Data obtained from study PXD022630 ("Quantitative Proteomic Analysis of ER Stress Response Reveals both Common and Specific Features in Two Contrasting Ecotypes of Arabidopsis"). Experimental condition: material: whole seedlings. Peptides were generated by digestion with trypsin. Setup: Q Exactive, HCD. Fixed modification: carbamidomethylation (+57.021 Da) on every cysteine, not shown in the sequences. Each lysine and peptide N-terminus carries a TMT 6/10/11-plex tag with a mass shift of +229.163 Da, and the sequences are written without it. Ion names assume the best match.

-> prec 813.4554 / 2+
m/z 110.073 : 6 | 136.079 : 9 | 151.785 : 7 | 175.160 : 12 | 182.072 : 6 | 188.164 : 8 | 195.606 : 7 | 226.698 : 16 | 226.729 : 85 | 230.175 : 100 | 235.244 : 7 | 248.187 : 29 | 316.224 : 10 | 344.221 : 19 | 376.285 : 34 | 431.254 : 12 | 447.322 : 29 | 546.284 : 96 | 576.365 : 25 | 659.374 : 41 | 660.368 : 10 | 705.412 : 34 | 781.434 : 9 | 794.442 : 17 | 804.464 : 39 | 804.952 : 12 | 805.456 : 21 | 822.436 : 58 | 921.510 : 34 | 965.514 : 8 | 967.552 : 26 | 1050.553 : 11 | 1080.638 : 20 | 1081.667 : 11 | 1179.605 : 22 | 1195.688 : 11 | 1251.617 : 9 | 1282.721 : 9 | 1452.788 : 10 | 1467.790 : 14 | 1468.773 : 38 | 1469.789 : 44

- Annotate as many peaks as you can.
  [(230.175, "whole tag"), (546.284, "b3"), (822.436, "b5"), (659.374, "b4"), (921.510, "b6"), (705.412, "y4"), (376.285, "y1"), (447.322, "y2"), (967.552, "y6"), (576.365, "y3"), (1179.605, "b8"), (805.456, "parent-NH3^2 iso1"), (1080.638, "y7"), (344.221, "b1"), (794.442, "a5"), (431.254, "b2"), (804.952, "parent-NH3^2"), (1050.553, "b7"), (316.224, "a1"), (660.368, "b4 iso1"), (136.079, "Y immonium")]

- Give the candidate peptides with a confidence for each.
  1) NSDLYVEEAK | 99%

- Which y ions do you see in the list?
  y1, y2, y3, y4, y6 and y7.

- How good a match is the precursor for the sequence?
  Taking 813.4430 as the calculated m/z, the error equals +15.3 ppm.

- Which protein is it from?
  Probable glycosyltransferase STELLO1 (STL1, O22943), residues 556 to 565; the same sequence is also encoded elsewhere (other genes: 2).